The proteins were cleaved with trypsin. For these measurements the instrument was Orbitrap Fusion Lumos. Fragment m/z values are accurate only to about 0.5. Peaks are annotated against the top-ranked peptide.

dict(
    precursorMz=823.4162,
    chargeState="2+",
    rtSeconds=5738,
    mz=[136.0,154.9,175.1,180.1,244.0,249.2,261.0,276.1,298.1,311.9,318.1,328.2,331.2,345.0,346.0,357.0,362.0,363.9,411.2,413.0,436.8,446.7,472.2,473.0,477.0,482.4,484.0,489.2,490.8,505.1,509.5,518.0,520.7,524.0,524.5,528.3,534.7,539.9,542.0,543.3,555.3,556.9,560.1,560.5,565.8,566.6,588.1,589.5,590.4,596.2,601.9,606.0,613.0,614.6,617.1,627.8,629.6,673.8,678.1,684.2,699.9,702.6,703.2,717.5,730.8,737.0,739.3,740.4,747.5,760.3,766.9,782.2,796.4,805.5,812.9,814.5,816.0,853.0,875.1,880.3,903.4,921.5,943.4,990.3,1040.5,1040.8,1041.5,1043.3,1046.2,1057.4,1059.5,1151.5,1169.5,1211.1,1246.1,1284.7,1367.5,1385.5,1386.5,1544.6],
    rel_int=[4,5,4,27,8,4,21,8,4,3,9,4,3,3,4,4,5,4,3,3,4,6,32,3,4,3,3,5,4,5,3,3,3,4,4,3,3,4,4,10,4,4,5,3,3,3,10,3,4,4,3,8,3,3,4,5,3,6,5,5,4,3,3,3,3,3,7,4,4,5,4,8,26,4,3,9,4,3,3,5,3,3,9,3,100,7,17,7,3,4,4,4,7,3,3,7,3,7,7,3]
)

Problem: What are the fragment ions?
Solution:
- 175.1: y1
- 276.1: y2
- 472.2: y4
- 543.3: y5
- 739.3: y7
- 796.4: y8
- 943.4: y9
- 1040.5: y10
- 520.7: y10++
- 1169.5: y11
- 1385.5: y13
- 261.0: b2
- 477.0: b4
- 703.2: b6
- 1151.5: y11-H2O
- 1367.5: y13-H2O
- 244.0: b2-NH3
- 588.1: b5-H2O
- 814.5: p-H2O++
- 740.4: y7 13C
- 1386.5: y13 13C

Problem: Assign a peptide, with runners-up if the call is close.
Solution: LM(+15.99)TDEPFGPVAPVTR
Certainty: 0.99
Other possibilities: -

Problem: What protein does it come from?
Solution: NAD-dependent succinate-semialdehyde dehydrogenase (gabD4, Q0JZI5), residues 376 to 390.